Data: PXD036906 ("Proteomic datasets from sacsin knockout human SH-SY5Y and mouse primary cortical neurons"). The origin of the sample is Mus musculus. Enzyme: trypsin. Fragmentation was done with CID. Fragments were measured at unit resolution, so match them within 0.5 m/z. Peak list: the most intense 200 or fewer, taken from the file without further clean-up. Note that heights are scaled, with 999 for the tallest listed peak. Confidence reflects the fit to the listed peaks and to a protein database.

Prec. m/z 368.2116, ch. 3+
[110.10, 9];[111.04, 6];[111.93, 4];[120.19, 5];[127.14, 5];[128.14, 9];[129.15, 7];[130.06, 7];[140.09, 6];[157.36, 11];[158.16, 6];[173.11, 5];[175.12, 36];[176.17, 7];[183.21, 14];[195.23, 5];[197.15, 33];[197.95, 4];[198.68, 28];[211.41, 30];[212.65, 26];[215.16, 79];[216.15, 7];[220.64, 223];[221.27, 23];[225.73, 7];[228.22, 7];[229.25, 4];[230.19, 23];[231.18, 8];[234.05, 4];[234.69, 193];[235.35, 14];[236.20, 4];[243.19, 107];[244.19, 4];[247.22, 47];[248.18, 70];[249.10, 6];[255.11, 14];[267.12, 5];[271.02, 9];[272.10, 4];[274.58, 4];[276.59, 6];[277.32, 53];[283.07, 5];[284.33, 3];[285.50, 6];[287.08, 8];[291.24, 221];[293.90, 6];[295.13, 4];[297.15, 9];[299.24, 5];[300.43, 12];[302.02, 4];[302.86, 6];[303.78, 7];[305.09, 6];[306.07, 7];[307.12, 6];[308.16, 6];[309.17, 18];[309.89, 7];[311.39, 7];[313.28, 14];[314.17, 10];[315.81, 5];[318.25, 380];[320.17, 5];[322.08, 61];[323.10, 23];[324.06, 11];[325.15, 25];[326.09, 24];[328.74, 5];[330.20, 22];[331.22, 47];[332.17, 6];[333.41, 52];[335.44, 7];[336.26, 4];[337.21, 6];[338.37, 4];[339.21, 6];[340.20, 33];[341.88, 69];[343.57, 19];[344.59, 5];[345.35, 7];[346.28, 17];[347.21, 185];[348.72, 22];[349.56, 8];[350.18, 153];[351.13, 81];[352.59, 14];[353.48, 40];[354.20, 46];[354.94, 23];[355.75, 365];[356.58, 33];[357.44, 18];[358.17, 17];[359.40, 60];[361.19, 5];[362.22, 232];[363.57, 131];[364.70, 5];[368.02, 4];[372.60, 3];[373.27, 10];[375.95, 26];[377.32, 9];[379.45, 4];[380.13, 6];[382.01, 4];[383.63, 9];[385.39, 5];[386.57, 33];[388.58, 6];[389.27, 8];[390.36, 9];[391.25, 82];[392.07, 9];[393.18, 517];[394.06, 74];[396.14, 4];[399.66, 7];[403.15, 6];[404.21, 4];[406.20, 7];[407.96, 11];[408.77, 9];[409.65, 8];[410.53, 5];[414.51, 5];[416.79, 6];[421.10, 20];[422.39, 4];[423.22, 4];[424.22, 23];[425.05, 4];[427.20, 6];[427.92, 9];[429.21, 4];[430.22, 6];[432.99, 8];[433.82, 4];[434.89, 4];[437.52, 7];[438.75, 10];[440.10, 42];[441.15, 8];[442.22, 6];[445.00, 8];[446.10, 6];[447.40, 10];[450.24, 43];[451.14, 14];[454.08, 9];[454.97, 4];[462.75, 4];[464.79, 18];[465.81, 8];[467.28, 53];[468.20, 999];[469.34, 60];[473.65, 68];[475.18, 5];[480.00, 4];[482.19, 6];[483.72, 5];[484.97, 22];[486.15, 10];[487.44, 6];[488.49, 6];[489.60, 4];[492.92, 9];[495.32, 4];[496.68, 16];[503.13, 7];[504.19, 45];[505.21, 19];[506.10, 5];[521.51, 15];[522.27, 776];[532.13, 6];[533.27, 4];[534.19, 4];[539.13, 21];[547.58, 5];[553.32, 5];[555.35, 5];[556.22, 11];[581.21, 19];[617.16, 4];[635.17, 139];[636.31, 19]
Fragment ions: 175.12 [y1 +R]; 322.08 [y2 +F]; 393.18 [y3 +A]; 522.27 [y4 +E]; 635.17 [y5 +L]; 318.25 [y5 2+]; 331.22 [b1 +[+229.1629]-T]; 468.20 [b2 +H]; 234.69 [b2 2+]; 291.24 [b3 2+ +L]; 355.75 [b4 2+ +E]; 391.25 [b5 2+ +A]; 450.24 [b2-H2O]; 362.22 [prec-H2O 3+]; 394.06 [y3 13C]; 451.14 [b2-H2O 13C]; 469.34 [b2 13C]; 636.31 [y5 13C]
Proposed peptide: [+229.1629]-THLEAFR (0.99)
PTMs: a TMT 6/10/11-plex tag on the N-terminus
Monoisotopic mass: 1101.6134 Da
Residues the ladder does not order: none